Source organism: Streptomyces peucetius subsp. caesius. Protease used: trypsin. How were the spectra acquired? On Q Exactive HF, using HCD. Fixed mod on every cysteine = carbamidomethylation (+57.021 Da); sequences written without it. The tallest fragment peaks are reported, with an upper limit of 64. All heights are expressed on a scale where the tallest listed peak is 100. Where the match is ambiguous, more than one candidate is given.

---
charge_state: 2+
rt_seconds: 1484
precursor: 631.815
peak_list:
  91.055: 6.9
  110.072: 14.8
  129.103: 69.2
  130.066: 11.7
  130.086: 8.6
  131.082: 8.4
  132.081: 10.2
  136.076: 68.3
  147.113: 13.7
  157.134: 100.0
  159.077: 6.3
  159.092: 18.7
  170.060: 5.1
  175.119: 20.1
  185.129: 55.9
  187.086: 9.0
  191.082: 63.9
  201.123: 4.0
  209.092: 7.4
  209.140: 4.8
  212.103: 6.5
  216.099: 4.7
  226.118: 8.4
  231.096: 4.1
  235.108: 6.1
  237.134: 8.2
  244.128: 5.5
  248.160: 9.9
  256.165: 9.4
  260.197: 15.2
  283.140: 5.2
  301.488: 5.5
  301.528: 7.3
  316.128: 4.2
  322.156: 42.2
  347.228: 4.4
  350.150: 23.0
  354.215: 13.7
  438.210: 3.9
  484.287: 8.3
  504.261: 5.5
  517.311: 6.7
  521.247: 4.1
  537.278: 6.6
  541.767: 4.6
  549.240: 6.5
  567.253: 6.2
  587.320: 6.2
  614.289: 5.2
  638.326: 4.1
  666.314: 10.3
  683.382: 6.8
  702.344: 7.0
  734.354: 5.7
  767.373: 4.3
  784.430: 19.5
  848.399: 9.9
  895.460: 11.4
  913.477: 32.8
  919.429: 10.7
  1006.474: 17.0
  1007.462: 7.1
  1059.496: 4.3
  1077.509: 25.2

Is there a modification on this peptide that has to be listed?
None.

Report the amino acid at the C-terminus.
Residue: lysine (K).

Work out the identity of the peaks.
{"129.103": "y(1)-H2O", "136.076": "immonium Y", "322.156": "a(2)", "913.477": "y(8)", "350.150": "b(2)", "784.430": "y(7)", "159.092": "immonium W", "110.072": "immonium H", "147.113": "y(1)", "895.460": "y(8)-H2O", "248.160": "y(2)", "130.086": "y(1)-NH3", "484.287": "y(4)", "683.382": "y(6)", "541.767": "y(9)-NH3 2+", "347.228": "y(3)", "438.210": "int(TAQH)"}

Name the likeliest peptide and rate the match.
YWETAQHVTK
ID confidence: 99%